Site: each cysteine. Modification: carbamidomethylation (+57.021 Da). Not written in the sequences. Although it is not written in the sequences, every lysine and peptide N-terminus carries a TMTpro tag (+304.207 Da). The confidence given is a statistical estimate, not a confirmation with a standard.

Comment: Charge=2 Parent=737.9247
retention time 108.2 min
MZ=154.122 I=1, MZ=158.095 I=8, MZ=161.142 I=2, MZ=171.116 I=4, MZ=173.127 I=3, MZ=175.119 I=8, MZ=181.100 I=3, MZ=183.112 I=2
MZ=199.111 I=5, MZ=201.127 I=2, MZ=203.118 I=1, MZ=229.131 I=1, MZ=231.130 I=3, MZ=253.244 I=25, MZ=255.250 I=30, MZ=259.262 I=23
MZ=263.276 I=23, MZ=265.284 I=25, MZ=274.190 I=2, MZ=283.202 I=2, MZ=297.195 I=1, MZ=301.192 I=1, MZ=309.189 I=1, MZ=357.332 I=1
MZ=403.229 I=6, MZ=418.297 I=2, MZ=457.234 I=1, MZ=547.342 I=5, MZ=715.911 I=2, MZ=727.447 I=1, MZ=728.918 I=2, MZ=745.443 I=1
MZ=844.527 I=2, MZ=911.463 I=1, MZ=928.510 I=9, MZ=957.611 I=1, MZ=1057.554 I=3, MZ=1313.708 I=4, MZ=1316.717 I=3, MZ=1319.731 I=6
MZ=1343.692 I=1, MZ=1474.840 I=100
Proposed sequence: LEPTVIDEVR - 0.90
Molecular formula: C59[13C]7H112N14[15N]2O21 | Calculated mass: 1473.8363 Da | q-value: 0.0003 | Peptide ends: one end was not made by the enzyme | Order not fixed by the main ion series: P3-T4, V5-D7
Ions assigned: p 1474.840, y8 928.510, y1 175.119, y1-NH3 158.095, y3 403.229, b2 547.342, y9 1057.554, b1 418.297, p-H2O^2 728.918, y2 274.190, b4 745.443

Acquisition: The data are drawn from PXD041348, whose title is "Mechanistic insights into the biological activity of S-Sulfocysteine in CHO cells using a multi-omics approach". Sample from Cricetulus griseus. The protein sample was treated with trypsin for digestion. Source instrument: timsTOF Pro.